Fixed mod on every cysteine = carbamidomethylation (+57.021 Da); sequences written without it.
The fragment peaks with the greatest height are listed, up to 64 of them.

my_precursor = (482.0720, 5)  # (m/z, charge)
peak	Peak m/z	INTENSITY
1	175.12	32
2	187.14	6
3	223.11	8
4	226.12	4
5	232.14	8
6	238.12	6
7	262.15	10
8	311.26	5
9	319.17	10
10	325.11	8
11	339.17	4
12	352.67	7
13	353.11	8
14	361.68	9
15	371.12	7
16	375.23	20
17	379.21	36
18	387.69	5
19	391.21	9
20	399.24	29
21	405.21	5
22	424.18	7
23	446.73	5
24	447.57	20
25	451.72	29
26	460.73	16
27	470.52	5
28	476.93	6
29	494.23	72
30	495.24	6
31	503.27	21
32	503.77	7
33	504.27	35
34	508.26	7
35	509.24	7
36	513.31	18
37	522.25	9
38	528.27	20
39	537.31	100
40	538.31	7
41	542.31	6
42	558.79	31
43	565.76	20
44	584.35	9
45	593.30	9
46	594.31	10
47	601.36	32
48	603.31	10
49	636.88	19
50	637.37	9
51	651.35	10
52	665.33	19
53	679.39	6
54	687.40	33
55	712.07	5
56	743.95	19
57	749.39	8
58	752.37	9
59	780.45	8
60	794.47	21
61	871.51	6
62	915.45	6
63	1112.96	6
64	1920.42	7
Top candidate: FSRHHGPTITAKLYGRAPQLR
Estimated confidence: 99%
Modifications: none
Elemental formula: C108H172N36O27
Precursor error: +1.8 ppm
Protein's organism: Homo sapiens
Precursor neutral mass: 2405.324 Da
Order not shown by the fragments: F1-R3, L13-Y14, G15-R16, P18-L20
Peaks accounted for:
  175.12 y_1
  226.12 internal-PQ
  352.67 b_6-H2O++
  361.68 b_6++
  391.21 b_3
  399.24 y_7++
  451.72 b_8-H2O++
  460.73 b_8++
  508.26 b_9-H2O++
  513.31 y_4
  528.27 b_4
  537.31 y_9++
  558.79 b_10-H2O++
  584.35 y_5
  594.31 b_11-H2O++
  601.36 y_10++
  603.31 b_11++
  636.88 y_11++
  665.33 b_5
  687.40 y_12++
  743.95 y_13++
  780.45 y_7-NH3
  794.47 y_14++
  871.51 y_16++

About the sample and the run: Organism(s): Homo sapiens. The sample: material: urine; method: MStern blot, Q Exactive, 75 min gradient, DDA. The proteins had been digested by trypsin. MS/MS fragmentation: HCD.